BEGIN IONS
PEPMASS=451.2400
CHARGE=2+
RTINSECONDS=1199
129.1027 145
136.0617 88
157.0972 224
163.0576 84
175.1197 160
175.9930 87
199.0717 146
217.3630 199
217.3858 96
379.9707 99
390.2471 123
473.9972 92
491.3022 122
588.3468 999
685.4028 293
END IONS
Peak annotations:
m/z 175.1197: y1
m/z 390.2471: y3
m/z 588.3468: y5
m/z 685.4028: y6
m/z 199.0717: b2-H2O
Assignment: [+42.0106]-SSPPTSKR (near certain)
Theoretical neutral mass: 900.4665 Da | Neutral mass: 900.465 Da | Residues the ladder does not order: S1-S2, P4-T5, S6-K7

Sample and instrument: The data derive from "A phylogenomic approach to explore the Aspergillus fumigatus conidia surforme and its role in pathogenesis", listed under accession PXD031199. Trypsin shaving of the conidial surface of four Aspergillus species (A. fumigatus, A. fischeri, A. oerlinghausenensis, A. lentulus) in resting and swollen (4 h germinated) conidia. The aim is to find surface proteins unique to A. fumigatus. Three biological replicates per species. Protease used: trypsin. What were the spectra measured on? Q Exactive HF.